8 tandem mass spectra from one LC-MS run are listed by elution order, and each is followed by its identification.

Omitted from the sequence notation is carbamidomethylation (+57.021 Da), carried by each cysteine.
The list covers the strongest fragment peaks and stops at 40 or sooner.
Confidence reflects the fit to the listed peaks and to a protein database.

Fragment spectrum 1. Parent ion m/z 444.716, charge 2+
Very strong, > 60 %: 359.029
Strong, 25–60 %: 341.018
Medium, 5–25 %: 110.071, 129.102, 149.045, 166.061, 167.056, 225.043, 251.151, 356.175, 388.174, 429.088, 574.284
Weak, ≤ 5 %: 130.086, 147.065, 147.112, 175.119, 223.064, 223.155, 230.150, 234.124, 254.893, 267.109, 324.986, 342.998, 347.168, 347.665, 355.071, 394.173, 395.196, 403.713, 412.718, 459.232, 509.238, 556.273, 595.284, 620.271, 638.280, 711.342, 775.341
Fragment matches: 147.112 is y1; 395.196 is y3; 509.238 is y4; 638.280 is y5; 775.341 is y6; 388.174 is y6^2; 251.151 is b2; 595.284 is b5; 129.102 is y1-H2O; 130.086 is y1-NH3; 230.150 is y2-CH4SO; 574.284 is y5-CH4SO; 620.271 is y5-H2O; 711.342 is y6-CH4SO; 356.175 is y6-CH4SO^2; 223.155 is a2; 412.718 is precursor-CH4SO^2; 110.071 is imm. H
First choice: IHENTM[Oxidation]K (very high, 99%)
Formula: C36H61N11O13S | Intensity explained: 27%

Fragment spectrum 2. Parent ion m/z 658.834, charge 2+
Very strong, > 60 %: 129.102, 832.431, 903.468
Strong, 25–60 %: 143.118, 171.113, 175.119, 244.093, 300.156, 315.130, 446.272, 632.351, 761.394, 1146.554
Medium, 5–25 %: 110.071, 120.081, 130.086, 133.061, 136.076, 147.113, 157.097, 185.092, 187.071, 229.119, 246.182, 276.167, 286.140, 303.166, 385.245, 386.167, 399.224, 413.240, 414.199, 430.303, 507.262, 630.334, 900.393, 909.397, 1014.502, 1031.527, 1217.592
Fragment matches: 175.119 is y1; 276.167 is y2; 446.272 is y4; 632.351 is y5; 761.394 is y6; 832.431 is y7; 903.468 is y8; 1031.527 is y9; 1146.554 is y10; 1217.592 is y11; 171.113 is b2; 286.140 is b3; 414.199 is b4; 1014.502 is y9-NH3; 507.262 is y9-H2O^2; 143.118 is a2; 187.071 is internal AD; 244.093 is internal DQ; 315.130 is internal ADQ; 386.167 is internal ADQA
First choice: VADQAAEWGITR (very high, 99%)
Formula: C57H89N17O19 | Intensity explained: 63%

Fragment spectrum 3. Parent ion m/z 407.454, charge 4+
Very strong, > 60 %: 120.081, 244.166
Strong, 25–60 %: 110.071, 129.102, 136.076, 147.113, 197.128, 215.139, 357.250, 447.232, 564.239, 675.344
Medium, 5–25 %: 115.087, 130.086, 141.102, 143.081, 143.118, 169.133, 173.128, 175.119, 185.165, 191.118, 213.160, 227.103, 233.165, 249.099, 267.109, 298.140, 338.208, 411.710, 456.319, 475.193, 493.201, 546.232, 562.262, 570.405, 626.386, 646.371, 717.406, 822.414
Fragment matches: 147.113 is y1; 447.232 is y3; 562.262 is y4; 675.344 is y5; 822.414 is y6; 411.710 is y6^2; 267.109 is b2; 493.201 is b4; 564.239 is b5; 129.102 is y1-H2O; 130.086 is y1-NH3; 249.099 is b2-H2O; 475.193 is b4-H2O; 546.232 is b5-H2O; 115.087 is internal AA-CO; 143.081 is internal AA; 227.103 is internal PE; 298.140 is internal PEA; 110.071 is imm. H; 120.081 is imm. F; 136.076 is imm. Y
First choice: EHPEAVAAFLDHYK (very high, 99%)
Formula: C75H107N19O22 | Intensity explained: 58%

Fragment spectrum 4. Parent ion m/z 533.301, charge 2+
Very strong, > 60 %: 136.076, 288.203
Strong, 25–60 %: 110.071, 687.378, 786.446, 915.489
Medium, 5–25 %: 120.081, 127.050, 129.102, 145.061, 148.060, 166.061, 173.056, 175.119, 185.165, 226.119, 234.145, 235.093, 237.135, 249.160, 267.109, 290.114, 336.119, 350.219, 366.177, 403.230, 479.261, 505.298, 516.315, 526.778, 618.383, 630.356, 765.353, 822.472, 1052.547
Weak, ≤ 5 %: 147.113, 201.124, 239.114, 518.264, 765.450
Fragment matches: 147.113 is y1; 234.145 is y2; 505.298 is y5; 618.383 is y6; 765.450 is y7; 822.472 is y8; 145.061 is b2; 129.102 is y1-H2O; 403.230 is y8-NH3^2; 127.050 is b2-H2O; 226.119 is b3-H2O; 120.081 is imm. F
First choice: GSVGFISAISK (very high, 99%)
Formula: C48H80N12O15 | Intensity explained: 21%
Probably co-isolated: DGYIVHEVGNIDLR, charge 3, m/z 533.94; its peaks: 173.056 is b2; 175.119 is y1; 288.203 is y2; 336.119 is b3; 516.315 is y4; 630.356 is y5; 687.378 is y6; 786.446 is y7; 915.489 is y8; 1052.547 is y9

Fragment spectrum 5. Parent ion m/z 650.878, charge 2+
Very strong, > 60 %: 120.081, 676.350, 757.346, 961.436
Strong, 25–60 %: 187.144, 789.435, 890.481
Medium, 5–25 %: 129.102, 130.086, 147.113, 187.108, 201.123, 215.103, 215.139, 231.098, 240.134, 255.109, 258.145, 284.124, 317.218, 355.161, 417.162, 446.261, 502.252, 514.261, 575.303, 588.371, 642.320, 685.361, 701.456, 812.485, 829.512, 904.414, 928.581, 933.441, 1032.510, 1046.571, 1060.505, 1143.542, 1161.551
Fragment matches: 147.113 is y1; 317.218 is y3; 588.371 is y6; 701.456 is y7; 829.512 is y8; 928.581 is y9; 215.103 is b2; 129.102 is y1-H2O; 130.086 is y1-NH3; 201.123 is y2-NH3; 812.485 is y8-NH3; 284.124 is b3-H2O; 355.161 is b4-H2O; 187.108 is a2
First choice: DVSAVQLGTIVAK (high, 90%)
Formula: C57H101N15O19 | Intensity explained: 17%
Probably co-isolated: DRIEQDFGVTITEEGIK, charge 3, m/z 650.67; its peaks: 446.261 is y4; 514.261 is b4; 575.303 is y5; 642.320 is b5; 676.350 is y6; 757.346 is b6; 789.435 is y7; 890.481 is y8; 904.414 is b7; 961.436 is b8; 1046.571 is y10; 1060.505 is b9; 1161.551 is b10

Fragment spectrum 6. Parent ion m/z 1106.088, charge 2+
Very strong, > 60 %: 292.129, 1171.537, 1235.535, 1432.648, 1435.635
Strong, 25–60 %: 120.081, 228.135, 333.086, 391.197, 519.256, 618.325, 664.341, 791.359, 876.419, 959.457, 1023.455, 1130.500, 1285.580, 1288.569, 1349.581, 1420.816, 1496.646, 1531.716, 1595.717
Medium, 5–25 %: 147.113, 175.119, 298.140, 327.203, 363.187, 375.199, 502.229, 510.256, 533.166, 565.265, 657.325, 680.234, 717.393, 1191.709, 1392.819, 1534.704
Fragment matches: 147.113 is y1; 363.187 is y3; 565.265 is y5; 791.359 is y7; 1191.709 is b11; 1420.816 is b14; 1392.819 is a14
First choice: LGVDLDRLPLVASAPEAMSEK (high, 90%)
Formula: C96H163N25O32S | Intensity explained: 12%

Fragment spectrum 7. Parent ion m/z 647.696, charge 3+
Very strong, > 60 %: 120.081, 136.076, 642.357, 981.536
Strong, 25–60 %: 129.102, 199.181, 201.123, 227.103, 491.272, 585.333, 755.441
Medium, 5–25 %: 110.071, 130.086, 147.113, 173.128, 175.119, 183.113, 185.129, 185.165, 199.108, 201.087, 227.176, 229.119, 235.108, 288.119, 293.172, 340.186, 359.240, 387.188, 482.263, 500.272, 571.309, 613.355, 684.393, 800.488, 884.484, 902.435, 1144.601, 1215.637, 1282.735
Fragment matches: 175.119 is y1; 359.240 is y3; 585.333 is y5; 293.172 is y5^2; 642.357 is y6; 755.441 is y7; 884.484 is y8; 981.536 is y9; 491.272 is y9^2; 1144.601 is y10; 1215.637 is y11; 227.176 is b2; 613.355 is b6; 482.263 is y9-H2O^2; 199.181 is a2; 173.128 is internal IS-CO; 183.113 is internal IS-H2O; 185.129 is internal IA; 199.108 is internal PE-CO; 201.087 is internal AE; 201.123 is internal IS; 227.103 is internal PE; 229.119 is internal EV; 235.108 is internal AY; 288.119 is internal SAE; 340.186 is internal PEL; 387.188 is internal SAEV; 136.076 is imm. Y
First choice: IISAEVIAYPELGPEAIR (very high, 99%)
Formula: C89H145N21O27 | Intensity explained: 74%

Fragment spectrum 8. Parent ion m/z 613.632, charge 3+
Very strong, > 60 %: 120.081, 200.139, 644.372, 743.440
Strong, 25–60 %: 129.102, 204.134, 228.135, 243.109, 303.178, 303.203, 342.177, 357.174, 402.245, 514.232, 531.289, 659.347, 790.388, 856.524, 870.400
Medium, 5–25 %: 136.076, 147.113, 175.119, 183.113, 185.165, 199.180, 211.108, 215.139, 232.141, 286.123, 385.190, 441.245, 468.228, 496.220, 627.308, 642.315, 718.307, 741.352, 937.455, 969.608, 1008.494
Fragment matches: 175.119 is y1; 232.141 is y2; 303.178 is y3; 402.245 is y4; 531.289 is y5; 659.347 is y6; 790.388 is y7; 937.455 is y8; 1008.494 is y9; 215.139 is b2; 718.307 is b6; 642.315 is y6-NH3; 228.135 is internal VAG; 357.174 is internal QEV; 120.081 is imm. F
First choice: ITDQEMLAFMQEVAGR (very high, 99%)
Formula: C78H127N21O26S2 | Intensity explained: 40%

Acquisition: Protein digestion was performed with trypsin. Spectra were recorded on Orbitrap Exploris 480 using HCD fragmentation.